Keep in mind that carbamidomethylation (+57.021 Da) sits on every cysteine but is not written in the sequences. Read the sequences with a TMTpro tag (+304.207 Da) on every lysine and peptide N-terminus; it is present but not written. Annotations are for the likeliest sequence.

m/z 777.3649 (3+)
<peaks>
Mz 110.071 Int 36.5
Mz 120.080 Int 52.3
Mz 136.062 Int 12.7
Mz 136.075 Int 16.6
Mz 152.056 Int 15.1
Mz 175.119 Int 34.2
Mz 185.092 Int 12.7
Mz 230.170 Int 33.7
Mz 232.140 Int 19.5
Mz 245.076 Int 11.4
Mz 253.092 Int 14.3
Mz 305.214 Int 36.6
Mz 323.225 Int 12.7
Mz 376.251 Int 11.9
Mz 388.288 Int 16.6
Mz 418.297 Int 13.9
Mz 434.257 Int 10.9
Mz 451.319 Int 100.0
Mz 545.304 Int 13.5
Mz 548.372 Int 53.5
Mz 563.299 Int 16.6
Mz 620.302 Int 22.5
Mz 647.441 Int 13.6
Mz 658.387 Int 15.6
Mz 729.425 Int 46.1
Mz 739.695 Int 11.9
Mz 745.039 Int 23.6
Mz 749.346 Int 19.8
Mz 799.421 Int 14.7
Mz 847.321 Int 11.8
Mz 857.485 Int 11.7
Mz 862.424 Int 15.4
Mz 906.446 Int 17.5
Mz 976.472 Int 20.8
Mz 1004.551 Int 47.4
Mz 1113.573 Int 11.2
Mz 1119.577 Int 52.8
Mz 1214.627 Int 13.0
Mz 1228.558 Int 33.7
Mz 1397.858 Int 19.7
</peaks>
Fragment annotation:
175.12 → y(1)
232.14 → y(2)
545.30 → y(5)
658.39 → y(6)
729.43 → y(7)
857.49 → y(8)
1004.55 → y(9)
1119.58 → y(10)
847.32 → b(4)
620.30 → b(3)-H3PO4
749.35 → b(4)-H3PO4
862.42 → b(5)-H3PO4
976.47 → b(6)-H3PO4
1228.56 → b(8)-H3PO4
245.08 → int DE
253.09 → int HD
110.07 → immonium H
120.08 → immonium F
305.21 → tag ion
Putative peptide: S[+79.9663]MDELNHDFQALALEGR
Confidence: near certain
Modified residues: phosphorylation on S1; Molecular formula: C90[13C]7H154N25[15N]2O35PS; Theoretical neutral mass: 2329.0735 Da; Precursor error: -0.2 ppm; Share of listed intensity explained: 53%; Bond coverage: 9 of 16; Neutral mass: 2329.073 Da; Order not fixed by the main ion series: S1-E4, L5-H7, A13-E15

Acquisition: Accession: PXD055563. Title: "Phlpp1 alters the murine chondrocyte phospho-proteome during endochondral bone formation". organism=Mus musculus. Conditions of this sample: material: chondrocytes; extract: phosphopeptide enriched (Fe-NTA); fraction: 12. Proteins were proteolysed with trypsin. Instrument used: Orbitrap Fusion Lumos.